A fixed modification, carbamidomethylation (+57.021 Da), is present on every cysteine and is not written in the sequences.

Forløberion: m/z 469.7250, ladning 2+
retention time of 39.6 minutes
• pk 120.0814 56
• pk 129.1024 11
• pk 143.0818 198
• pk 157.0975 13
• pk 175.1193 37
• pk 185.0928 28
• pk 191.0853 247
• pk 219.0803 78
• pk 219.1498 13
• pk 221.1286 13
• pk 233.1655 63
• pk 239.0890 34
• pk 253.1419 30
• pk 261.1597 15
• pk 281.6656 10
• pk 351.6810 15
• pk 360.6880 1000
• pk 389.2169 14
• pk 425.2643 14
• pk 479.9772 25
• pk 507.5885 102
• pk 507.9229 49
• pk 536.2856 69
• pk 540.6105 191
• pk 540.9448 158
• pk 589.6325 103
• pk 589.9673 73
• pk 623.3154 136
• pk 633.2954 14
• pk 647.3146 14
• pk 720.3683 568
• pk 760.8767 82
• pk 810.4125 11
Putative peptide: SMPSFVDR
Reliability: high, 99%
Modified residues: none | Chemical formula: C40H63N11O13S | Calculated mass: 937.4328 Da | Precursor error: +2.9 ppm | Protein: Ubiquitin carboxyl-terminal hydrolase 16 (USP16, Q9Y5T5) | Position in protein: 350-357 | Residues the ladder does not order: S1-M2, V6-D7
Peak assignments: 360.69 = y6++; 720.37 = y6+; 191.09 = a2+; 623.32 = y5+; 219.08 = b2+; 536.29 = y4+; 120.08 = imm(F); 175.12 = y1+; 185.09 = int. PS; 351.68 = y6-H2O++; 389.22 = y3+; 157.10 = int. PS-CO

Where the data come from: This sample is of Homo sapiens origin. enzyme=trypsin. Which fragmentation method? HCD.